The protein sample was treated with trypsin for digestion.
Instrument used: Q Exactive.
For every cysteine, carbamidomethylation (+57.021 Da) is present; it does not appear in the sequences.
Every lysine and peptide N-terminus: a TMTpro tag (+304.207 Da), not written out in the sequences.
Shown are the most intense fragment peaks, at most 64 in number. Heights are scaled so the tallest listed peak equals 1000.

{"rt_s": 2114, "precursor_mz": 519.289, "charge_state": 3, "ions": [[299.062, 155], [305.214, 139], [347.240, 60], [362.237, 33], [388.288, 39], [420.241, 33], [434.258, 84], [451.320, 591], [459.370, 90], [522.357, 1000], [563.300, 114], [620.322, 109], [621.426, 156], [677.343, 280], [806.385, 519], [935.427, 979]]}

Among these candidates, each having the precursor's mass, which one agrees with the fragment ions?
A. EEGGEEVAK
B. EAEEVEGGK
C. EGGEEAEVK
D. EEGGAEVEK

Answer: A (EEGGEEVAK). Counting the matched b and y ions gives 9 for A, 2 for B, 4 for C and 5 for D.

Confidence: high
Peak annotations: 451.320 y1 | 522.357 y2 | 621.426 y3 | 434.258 b1 | 563.300 b2 | 620.322 b3 | 677.343 b4 | 806.385 b5 | 935.427 b6 | 305.214 cleaved tag